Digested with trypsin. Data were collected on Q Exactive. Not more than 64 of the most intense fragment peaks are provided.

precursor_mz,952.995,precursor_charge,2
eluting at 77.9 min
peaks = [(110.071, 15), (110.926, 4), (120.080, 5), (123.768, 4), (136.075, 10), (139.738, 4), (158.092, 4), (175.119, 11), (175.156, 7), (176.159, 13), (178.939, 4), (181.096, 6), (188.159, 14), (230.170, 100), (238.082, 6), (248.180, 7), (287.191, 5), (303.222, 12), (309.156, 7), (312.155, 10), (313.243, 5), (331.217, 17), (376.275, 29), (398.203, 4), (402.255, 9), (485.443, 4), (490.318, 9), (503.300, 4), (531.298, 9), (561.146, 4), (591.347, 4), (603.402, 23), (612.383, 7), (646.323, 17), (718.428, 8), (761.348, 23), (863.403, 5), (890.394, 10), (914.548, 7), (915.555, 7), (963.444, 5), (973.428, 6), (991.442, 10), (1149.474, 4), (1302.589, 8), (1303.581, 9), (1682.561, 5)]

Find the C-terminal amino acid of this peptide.
It is lysine (K).

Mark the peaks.
376.275: y1+
490.318: y2+
603.402: y3+
718.428: y4+
914.548: y6+
331.217: b1+
402.255: b2+
531.298: b3+
646.323: b4+
761.348: b5+
890.394: b6+
991.442: b7+
1302.589: b10+
973.428: b7-H2O+
303.222: a1+
503.300: a3+
963.444: a7+
312.155: int(PVD)
230.170: whole tag
915.555: y6+ M+1

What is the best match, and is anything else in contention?
[TMT6plex]-TAEDDETPVDLNK[TMT6plex], probability 0.99

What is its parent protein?
Phosphatidylinositol 4-phosphate 3-kinase C2 domain-containing subunit alpha (PIK3C2A, O00443), residues 520 to 532.

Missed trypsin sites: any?
None present.